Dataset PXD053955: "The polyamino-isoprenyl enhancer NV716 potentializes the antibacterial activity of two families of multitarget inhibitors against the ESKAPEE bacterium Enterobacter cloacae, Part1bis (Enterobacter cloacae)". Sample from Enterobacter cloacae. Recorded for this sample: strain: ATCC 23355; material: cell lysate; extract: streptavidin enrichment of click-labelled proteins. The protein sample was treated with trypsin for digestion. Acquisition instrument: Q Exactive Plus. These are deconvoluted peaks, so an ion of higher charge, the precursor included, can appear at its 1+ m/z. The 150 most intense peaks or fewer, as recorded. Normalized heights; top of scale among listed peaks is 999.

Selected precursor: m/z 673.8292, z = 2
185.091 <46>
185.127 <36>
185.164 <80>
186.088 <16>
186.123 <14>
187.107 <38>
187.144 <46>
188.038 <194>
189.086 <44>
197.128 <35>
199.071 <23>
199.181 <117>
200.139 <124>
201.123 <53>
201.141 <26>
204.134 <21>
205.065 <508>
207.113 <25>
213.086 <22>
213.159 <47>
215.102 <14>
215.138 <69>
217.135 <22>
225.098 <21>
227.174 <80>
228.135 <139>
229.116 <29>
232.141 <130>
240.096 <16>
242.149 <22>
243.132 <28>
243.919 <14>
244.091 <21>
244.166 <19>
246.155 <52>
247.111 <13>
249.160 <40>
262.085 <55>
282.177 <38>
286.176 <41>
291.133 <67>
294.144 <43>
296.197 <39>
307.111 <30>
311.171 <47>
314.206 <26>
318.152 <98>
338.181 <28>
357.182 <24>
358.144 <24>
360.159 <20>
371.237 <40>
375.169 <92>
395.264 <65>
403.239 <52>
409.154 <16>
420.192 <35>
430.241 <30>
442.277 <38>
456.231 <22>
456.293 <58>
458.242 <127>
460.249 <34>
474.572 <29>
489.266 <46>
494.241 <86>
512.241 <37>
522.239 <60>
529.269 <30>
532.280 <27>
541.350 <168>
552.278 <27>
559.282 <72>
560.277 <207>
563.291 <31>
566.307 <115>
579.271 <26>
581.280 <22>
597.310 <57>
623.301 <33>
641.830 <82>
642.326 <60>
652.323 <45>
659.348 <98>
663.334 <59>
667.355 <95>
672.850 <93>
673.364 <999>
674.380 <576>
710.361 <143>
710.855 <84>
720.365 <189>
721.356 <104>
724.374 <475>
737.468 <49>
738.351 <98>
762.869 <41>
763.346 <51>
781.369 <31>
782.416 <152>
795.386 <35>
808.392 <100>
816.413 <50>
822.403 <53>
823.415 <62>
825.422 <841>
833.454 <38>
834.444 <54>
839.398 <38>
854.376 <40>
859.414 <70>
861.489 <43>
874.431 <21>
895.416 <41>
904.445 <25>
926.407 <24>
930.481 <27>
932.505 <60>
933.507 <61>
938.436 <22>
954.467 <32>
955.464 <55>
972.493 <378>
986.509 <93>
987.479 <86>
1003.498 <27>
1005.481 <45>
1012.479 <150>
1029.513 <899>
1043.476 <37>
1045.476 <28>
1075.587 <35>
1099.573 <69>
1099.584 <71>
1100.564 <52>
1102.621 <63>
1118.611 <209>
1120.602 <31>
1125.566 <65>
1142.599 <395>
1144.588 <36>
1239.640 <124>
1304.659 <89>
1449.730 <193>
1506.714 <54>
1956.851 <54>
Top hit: GM[+15.9949]LGFTGTYK[+43.0058]GR
Match probability: 90%
Chemical formula: C58H91N17O18S
Calculated mass: 1345.6449 Da
Precursor error: -0.8 ppm
Matched intensity: 38%
Cleavages seen: 9 of 11
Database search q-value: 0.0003
Neutral mass: 1345.644 Da
Residues the ladder does not order: G1-M2, G11-R12
Labelled peaks:
- y2 +GR, 232.141
- y3 +K[+43.0058], 403.239
- y4 +Y, 566.307
- y5 +T, 667.355
- y6 +G, 724.374
- y7 +T, 825.422
- y8 +F, 972.493
- y9 +G, 1029.513
- y10 +L, 1142.599
- b2 +GM[+15.9949], 205.065
- b3 +L, 318.152
- b4 +G, 375.169
- b5 +F, 522.239
- y7-NH3, 808.392
- y8-NH3, 955.464
- y9-NH3, 1012.479
- y10-NH3, 1125.566
- y10-NH3++, 563.291
- b4-CH4SO, 311.171
- b5-CH4SO, 458.242
- b8-H2O, 763.346
- b9-H2O, 926.407
- a5, 494.241
- p-CH4SO++, 641.830
- p-CH4SO++ isotope, 642.326